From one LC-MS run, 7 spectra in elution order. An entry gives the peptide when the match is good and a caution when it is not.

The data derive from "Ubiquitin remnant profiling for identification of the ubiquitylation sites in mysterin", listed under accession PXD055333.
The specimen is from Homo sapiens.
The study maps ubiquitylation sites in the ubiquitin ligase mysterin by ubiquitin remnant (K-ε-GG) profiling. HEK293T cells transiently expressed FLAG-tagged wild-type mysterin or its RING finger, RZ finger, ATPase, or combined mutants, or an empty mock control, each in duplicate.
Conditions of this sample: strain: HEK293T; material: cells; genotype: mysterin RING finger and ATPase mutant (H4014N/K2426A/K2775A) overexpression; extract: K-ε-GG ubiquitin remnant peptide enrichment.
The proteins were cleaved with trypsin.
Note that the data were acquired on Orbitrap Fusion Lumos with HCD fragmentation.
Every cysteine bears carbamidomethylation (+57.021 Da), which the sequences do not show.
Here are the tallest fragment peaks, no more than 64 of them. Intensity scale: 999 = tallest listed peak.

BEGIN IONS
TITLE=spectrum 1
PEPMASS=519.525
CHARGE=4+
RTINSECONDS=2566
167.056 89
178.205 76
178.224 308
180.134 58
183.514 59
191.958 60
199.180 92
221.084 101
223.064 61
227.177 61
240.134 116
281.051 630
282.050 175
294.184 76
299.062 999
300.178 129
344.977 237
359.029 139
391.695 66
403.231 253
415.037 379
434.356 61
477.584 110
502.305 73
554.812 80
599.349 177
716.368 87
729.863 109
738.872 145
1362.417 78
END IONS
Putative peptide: EKIESEKGK[GG]DAFPVAGQK
P(correct): 25%
Next best: EKIESEK[GG]GKDAFPVAGQK, probability 25%; EK[GG]IESEKGKDAFPVAGQK, probability 5%
Explained peaks, taking the likeliest candidate: {"b2-H2O": 240.134, "y6^2": 300.178, "y4": 403.231, "y5": 502.305, "y6": 599.349, "b12-H2O^2": 729.863, "b12^2": 738.872}

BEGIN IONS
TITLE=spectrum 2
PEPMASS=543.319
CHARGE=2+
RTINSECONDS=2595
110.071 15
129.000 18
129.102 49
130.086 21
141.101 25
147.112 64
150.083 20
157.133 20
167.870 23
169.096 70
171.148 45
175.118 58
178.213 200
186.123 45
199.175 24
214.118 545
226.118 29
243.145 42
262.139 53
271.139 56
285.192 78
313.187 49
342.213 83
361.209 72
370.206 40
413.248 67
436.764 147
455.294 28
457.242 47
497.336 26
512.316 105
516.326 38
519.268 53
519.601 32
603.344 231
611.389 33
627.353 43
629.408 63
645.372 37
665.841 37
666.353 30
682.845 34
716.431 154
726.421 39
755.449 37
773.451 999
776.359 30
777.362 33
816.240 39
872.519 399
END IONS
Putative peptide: GGVVGIK[GG]VDK
P(correct): 99%
Monoisotopic mass: 1084.6241 Da | Bond coverage: 7 of 9 | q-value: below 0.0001 | From protein: Fructose-bisphosphate aldolase A (ALDOA, P04075) | Residues whose order the peaks leave open: G1-V3
Explained peaks: {"y1-H2O": 129.102, "y1-NH3": 130.086, "y1": 147.112, "a3": 186.123, "b3": 214.118, "y2": 262.139, "a4": 285.192, "b4": 313.187, "a5": 342.213, "y3": 361.209, "b5": 370.206, "int. GIK[GG]": 413.248, "y7^2": 436.764, "int. IK[GG]V": 455.294, "int. K[GG]VD": 457.242, "int. VGIK[GG]": 512.316, "y4": 603.344, "y5": 716.431, "y6-H2O": 755.449, "y6": 773.451, "y7": 872.519}

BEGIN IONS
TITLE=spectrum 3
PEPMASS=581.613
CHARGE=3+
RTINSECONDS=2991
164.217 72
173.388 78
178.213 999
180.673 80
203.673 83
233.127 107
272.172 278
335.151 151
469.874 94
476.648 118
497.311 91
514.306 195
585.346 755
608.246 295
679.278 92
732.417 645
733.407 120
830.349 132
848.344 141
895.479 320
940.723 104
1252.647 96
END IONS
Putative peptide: SSGPYGGGGQYFAK[GG]PR
P(correct): 90%
Monoisotopic mass: 1741.8172 Da | Bond coverage: 5 of 15 | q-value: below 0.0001 | From protein: Heterogeneous nuclear ribonucleoprotein A1 (HNRNPA1, P09651) | Residues whose order the peaks leave open: S1-Q10, P15-R16
Explained peaks: {"y2": 272.172, "y3": 514.306, "y4": 585.346, "y5": 732.417, "b10-H2O": 830.349, "b10": 848.344, "y6": 895.479}

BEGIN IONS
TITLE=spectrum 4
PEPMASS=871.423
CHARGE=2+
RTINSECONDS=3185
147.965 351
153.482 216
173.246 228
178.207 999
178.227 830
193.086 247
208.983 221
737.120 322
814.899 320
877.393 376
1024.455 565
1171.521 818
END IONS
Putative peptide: INTK[GG]FFQEENTEK
P(correct): 90%
Monoisotopic mass: 1740.8319 Da | Bond coverage: 3 of 12 | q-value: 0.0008 | From protein: 26S proteasome non-ATPase regulatory subunit 12 (PSMD12, O00232) | Residues whose order the peaks leave open: I1-K4, Q7-K13
Explained peaks: {"y7": 877.393, "y8": 1024.455, "y9": 1171.521}

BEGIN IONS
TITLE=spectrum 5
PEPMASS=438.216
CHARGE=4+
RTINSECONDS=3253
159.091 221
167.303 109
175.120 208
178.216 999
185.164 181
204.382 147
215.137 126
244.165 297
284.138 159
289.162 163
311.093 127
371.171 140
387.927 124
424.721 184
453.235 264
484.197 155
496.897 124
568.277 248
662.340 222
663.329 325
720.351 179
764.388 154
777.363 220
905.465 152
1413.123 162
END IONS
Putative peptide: MPWSITEKDMK[GG]NR
P(correct): 95%
Monoisotopic mass: 1748.8338 Da | Bond coverage: 6 of 12 | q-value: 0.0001 | From protein: Exosome complex exonuclease RRP44 (DIS3, Q9Y2L1) | Residues whose order the peaks leave open: M1-I5, T6-E7, M10-K11
Explained peaks: {"imm W": 159.091, "y1": 175.120, "y2": 289.162, "int. PWS": 371.171, "y6^2": 453.235, "b4-H2O": 484.197, "y8^2": 568.277, "y4": 662.340, "y5": 777.363, "y6": 905.465}

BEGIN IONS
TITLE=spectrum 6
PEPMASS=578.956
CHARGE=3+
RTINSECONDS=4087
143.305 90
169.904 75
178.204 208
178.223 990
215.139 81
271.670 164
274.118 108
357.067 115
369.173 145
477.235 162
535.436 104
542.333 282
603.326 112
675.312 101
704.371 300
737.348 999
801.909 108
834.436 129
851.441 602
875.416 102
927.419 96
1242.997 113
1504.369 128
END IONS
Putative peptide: K[GG]IYANFFPYGDASK
P(correct): 90%
Monoisotopic mass: 1733.8413 Da | Bond coverage: 4 of 13 | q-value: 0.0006 | Residues whose order the peaks leave open: K1-N5, P8-Y9, G10-K14
Explained peaks: {"y7^2": 369.173, "y5": 477.235, "b5": 704.371, "y7": 737.348, "b6": 851.441}

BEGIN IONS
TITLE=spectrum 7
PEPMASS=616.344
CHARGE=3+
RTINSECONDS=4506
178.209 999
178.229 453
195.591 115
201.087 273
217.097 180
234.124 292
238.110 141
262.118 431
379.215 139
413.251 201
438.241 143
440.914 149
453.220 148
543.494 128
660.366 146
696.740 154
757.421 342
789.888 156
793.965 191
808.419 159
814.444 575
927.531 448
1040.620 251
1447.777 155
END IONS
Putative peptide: FNFVGK[GG]ILGPQGNTIK
P(correct): 90%
Monoisotopic mass: 1846.0101 Da | Bond coverage: 6 of 15 | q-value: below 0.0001 | From protein: KH domain-containing, RNA-binding, signal transduction-associated protein 1 (KHDRBS1, Q07666) | Residues whose order the peaks leave open: F1-N2, F3-K6, Q11-K16
Explained peaks: {"a2": 234.124, "b2": 262.118, "y7^2": 379.215, "int. GK[GG]I": 413.251, "y6": 660.366, "y7": 757.421, "y8": 814.444, "y9": 927.531, "y10": 1040.620}